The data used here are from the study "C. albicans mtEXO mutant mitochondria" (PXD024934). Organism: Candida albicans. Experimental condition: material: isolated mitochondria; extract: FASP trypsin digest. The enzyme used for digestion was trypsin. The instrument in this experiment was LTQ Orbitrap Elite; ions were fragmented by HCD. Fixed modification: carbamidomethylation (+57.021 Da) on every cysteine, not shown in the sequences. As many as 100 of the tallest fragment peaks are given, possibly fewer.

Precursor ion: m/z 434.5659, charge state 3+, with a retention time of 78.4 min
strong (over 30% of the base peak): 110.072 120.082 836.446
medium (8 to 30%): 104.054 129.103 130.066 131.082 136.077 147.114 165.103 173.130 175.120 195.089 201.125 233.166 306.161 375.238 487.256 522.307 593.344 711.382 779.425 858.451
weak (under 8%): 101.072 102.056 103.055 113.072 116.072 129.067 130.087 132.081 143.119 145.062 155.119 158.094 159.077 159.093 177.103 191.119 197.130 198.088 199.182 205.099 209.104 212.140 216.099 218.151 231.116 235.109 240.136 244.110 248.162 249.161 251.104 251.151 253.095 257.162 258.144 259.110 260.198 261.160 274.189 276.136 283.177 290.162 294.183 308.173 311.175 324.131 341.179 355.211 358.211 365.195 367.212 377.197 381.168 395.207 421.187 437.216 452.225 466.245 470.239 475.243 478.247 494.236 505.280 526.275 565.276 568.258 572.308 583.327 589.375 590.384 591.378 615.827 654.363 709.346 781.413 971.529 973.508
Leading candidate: ASGLHGWAFTVR - very high
Monoisotopic mass: 1300.6677 Da; Matched intensity: 63%; Bonds covered: 11 of 11; Cleavage: one end was not made by the enzyme; Order taken from the database: none
Annotated peaks: 110.072 [immonium H], 120.082 [immonium F], 131.082 [a2], 145.062 [int SG], 158.094 [y1-NH3], 159.077 [b2], 159.093 [immonium W], 173.130 [int TV-CO], 175.120 [y1], 195.089 [int HG], 198.088 [b3-H2O], 201.125 [int TV], 216.099 [b3], 240.136 [int SGL-H2O], 244.110 [int GW], 251.151 [int LH], 257.162 [y2-NH3], 258.144 [int SGL], 274.189 [y2], 308.173 [int GLH], 311.175 [b4-H2O], 358.211 [y3-NH3], 365.195 [int GLHG], 375.238 [y3], 381.168 [int HGW], 395.207 [int SGLH], 466.245 [b5], 478.247 [y8-H2O++], 487.256 [y8++], 505.280 [y4-NH3], 522.307 [y4], 572.308 [y10++], 593.344 [y5], 615.827 [y11++], 709.346 [b7], 779.425 [y6], 836.446 [y7], 973.508 [y8]